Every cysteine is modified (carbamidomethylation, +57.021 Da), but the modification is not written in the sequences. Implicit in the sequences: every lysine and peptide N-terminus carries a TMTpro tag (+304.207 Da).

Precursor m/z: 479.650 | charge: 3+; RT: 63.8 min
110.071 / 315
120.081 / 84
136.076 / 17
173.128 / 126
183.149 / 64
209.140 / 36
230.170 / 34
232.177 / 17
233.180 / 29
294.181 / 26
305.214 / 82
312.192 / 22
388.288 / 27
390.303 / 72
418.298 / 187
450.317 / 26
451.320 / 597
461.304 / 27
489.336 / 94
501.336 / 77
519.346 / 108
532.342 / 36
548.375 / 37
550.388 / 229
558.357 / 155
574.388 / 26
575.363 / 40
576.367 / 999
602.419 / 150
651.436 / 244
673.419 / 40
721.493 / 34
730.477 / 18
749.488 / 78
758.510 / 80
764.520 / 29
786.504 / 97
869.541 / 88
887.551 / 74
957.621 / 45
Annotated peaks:
  294.181 internal-PIT-H2O
  305.214 tag ion
  312.192 internal-PIT
  390.303 a1
  418.298 b1
  451.320 y1
  501.336 b2-H2O
  519.346 b2
  548.375 a3
  550.388 y2
  558.357 b3-H2O
  576.367 b3
  651.436 y3
  673.419 b4
  758.510 a5
  764.520 y4
  786.504 b5
  869.541 b6-H2O
  887.551 b6
Interpretation: ITGPITVK [confident]
Mods: only the fixed ones
Monoisotopic mass: 1435.9259 Da
Share of listed intensity explained: 71%
Cleavages seen: 7 of 7
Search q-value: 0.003
Neutral mass: 1435.928 Da

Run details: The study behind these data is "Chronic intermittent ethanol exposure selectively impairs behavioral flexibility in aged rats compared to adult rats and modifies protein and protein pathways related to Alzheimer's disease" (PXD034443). Taxonomy: Rattus norvegicus. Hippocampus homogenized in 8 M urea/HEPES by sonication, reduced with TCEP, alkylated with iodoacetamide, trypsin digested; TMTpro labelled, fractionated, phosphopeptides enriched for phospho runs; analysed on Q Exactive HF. The sample: material: hippocampus; time: aged (70 weeks old at start); tmt mix: ethanol gavage and water gavage rats; fraction: 18. Digestion: trypsin. The instrument was Q Exactive HF.